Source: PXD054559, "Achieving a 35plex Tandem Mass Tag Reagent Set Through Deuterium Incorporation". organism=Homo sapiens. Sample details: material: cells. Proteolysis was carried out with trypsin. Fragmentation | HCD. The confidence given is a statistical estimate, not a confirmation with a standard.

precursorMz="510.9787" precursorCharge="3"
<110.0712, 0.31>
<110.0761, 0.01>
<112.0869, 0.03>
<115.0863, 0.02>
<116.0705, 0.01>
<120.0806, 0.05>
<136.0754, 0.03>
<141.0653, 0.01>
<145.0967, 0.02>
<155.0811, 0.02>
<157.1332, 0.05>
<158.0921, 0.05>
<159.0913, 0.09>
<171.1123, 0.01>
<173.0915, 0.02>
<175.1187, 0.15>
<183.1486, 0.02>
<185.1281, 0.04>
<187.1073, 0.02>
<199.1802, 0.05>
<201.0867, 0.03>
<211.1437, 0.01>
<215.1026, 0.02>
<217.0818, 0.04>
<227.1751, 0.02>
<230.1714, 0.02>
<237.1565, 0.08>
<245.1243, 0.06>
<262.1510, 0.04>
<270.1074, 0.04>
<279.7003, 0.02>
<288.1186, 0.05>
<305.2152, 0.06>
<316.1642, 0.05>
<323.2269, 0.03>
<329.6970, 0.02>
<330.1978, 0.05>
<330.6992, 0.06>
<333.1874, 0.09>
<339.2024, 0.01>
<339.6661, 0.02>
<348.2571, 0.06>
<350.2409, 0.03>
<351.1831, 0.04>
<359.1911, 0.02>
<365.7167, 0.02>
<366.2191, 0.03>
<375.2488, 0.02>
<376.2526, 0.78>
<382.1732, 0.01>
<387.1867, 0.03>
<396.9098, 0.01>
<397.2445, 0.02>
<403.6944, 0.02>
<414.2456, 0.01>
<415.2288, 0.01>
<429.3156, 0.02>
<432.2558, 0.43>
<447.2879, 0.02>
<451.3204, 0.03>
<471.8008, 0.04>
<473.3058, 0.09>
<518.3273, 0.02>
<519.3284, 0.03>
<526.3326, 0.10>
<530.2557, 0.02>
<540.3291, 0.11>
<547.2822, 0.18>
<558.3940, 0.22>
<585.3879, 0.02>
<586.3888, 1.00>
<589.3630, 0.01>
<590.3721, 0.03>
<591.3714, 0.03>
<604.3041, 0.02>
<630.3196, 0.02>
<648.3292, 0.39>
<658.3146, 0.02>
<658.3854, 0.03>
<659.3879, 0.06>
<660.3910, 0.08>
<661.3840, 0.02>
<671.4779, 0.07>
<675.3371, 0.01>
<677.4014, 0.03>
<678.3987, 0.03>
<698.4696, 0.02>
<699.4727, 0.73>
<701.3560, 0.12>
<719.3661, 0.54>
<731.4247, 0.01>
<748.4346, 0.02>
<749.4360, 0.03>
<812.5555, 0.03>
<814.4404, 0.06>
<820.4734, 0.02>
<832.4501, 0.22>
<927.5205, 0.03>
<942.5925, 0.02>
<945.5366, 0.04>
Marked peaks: 112.0869 imm R-NH3; 145.0967 internal-AT-CO; 155.0811 internal-AT-H2O; 157.1332 internal-IA-CO; 158.0921 y_1-NH3; 171.1123 internal-VA; 173.0915 internal-AT; 175.1187 y_1; 183.1486 internal-PI-CO; 185.1281 internal-IA; 187.1073 internal-DV-CO; 199.1802 internal-IL-CO; 211.1437 internal-PI; 215.1026 internal-DV; 217.0818 internal-TD; 227.1751 internal-IL; 245.1243 y_2-NH3; 262.1510 y_2; 270.1074 internal-ATD-H2O; 288.1186 internal-ATD; 305.2152 intact tag; 316.1642 y_3-NH3; 333.1874 y_3; 348.2571 a_1; 351.1831 y_7-H2O(2+); 376.2526 b_1; 387.1867 internal-ATDV; 414.2456 y_4-H2O; 415.2288 y_4-NH3; 432.2558 y_4; 473.3058 b_2; 530.2557 y_5-NH3; 547.2822 y_5; 558.3940 a_3; 586.3888 b_3; 630.3196 y_6-H2O; 648.3292 y_6; 671.4779 a_4; 699.4727 b_4; 701.3560 y_7-H2O; 719.3661 y_7; 812.5555 b_5; 814.4404 y_8-H2O; 832.4501 y_8; 927.5205 y_9-H2O; 945.5366 y_9
Peptide: [+304.2071]-APILIATDVASR
P(correct): 99%
Theoretical neutral mass: 1529.9102 Da; Bonds covered: 11 of 11; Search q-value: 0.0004